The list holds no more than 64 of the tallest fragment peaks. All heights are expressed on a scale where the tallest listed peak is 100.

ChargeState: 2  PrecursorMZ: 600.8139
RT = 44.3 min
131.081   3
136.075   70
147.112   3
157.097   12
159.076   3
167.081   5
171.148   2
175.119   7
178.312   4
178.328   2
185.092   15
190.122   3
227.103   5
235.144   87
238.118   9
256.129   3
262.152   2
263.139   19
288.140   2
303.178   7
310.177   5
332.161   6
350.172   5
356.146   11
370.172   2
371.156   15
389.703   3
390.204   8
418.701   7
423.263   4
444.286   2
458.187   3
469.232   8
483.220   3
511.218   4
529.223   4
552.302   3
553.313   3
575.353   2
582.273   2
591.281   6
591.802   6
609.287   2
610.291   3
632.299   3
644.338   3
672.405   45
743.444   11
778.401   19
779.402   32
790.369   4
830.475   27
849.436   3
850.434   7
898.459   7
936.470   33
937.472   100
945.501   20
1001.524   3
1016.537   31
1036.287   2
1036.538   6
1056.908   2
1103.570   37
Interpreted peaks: {"175.119": "y1", "262.152": "y2", "575.353": "y5", "672.405": "y6", "743.444": "y7", "830.475": "y8", "945.501": "y9", "1016.537": "y10", "1103.570": "y11", "185.092": "b2", "256.129": "b3", "371.156": "b4", "458.187": "b5", "529.223": "b6", "167.081": "b2-H2O", "238.118": "b3-H2O", "511.218": "b6-H2O", "157.097": "a2", "591.802": "precursor-H2O^2+"}
Peptide: PSADSAPSLLSR
Chance of being right: 0.99
Other possibilities: n/a
Modifications: none; Formula: C50H85N15O19; Precursor mass error: -1.1 ppm; Bond coverage: 9 of 11; Residues the ladder does not order: S8-L10

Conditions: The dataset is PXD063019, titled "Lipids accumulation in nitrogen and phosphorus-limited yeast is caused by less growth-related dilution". Organisms in this study: Yarrowia lipolytica and Rhodotorula toruloides. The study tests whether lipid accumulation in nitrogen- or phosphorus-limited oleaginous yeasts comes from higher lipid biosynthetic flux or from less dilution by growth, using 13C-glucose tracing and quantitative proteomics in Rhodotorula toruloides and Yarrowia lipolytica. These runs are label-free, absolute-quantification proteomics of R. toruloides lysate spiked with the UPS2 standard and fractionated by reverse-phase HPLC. Experimental condition: strain: IFO0880; material: cells; method: label-free data-dependent acquisition, Orbitrap Fusion Lumos. The peptides come from proteins digested with trypsin. Fragmentation was carried out by HCD.